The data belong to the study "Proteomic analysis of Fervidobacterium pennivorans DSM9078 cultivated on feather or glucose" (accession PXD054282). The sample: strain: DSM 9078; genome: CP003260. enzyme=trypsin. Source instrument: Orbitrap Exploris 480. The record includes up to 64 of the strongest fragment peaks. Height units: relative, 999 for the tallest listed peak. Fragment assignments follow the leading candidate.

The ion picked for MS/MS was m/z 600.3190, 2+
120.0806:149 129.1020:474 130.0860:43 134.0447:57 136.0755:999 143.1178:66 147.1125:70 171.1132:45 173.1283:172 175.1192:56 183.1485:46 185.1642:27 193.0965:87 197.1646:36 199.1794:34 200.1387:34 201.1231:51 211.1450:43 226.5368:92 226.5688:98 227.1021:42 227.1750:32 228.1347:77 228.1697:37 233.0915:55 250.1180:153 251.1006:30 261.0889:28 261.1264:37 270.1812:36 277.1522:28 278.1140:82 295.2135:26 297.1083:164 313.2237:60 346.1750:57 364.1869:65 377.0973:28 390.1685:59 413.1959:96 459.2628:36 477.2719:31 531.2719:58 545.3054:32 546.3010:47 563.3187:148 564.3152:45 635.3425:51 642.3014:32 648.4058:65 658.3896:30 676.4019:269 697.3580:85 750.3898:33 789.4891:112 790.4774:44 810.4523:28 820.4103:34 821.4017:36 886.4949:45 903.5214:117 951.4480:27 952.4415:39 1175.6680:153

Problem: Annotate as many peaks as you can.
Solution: 134.0447 (y_1), 136.0755 (Imm-Y), 200.1387 (b_2), 295.2135 (b_3-H2O), 297.1083 (y_2), 313.2237 (b_3), 346.1750 (int(ISY-H2O)), 364.1869 (int(ISY)), 477.2719 (int(ISYI)), 545.3054 (b_5-H2O), 563.3187 (b_5), 648.4058 (a_6), 658.3896 (b_6-H2O), 676.4019 (b_6), 789.4891 (b_7), 886.4949 (b_8-NH3), 903.5214 (b_8)

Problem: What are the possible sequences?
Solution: KAISYIINYD, probability 0.99

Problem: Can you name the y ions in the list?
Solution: y1 and y2.

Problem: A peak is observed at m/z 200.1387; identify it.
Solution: The signal at m/z 200.1387 is annotated b_2: the first 2 residues (KA), charge 1+.

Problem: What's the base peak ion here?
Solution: The annotation at m/z 136.0755 is Imm-Y, which stands for the immonium ion of tyrosine.